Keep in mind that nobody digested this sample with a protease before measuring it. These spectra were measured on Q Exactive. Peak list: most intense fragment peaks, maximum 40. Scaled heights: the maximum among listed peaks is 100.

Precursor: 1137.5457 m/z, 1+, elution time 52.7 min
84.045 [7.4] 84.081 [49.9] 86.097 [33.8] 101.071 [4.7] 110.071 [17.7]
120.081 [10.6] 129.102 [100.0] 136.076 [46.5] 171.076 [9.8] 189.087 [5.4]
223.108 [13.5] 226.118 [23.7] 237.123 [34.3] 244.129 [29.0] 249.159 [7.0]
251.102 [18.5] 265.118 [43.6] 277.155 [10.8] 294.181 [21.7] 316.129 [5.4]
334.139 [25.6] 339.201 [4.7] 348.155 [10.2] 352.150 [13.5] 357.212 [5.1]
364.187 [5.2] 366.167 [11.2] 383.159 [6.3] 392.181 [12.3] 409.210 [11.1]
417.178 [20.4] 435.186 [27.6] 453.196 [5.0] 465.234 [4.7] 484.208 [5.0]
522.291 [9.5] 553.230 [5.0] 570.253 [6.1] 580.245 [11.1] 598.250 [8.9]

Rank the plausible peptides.
TYTSYLDKF
ID confidence: confident
Next best: none close

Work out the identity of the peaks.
{"84.081": "imm K-NH3", "86.097": "imm L/I", "120.081": "imm F", "136.076": "imm Y", "237.123": "a2", "265.118": "b2", "294.181": "y2", "334.139": "internal-YTS-H2O", "352.150": "internal-YTS", "357.212": "internal-LDK", "364.187": "internal-SYL", "366.167": "b3", "392.181": "internal-YLD", "409.210": "y3", "435.186": "b4-H2O", "453.196": "b4", "465.234": "internal-TSYL", "522.291": "y4", "598.250": "b5-H2O"}

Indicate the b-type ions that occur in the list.
b2, b3 and b4.

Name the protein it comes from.
Mitogen-activated protein kinase 6 (MAPK6, Q16659), residues 624 to 632.

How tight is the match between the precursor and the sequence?
The m/z calculates to 1137.5463, so the error is -0.5 ppm.

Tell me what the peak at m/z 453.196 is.
The peak at m/z 453.196 comes from b4, that is, the first 4 residues (TYTS), charge 1+.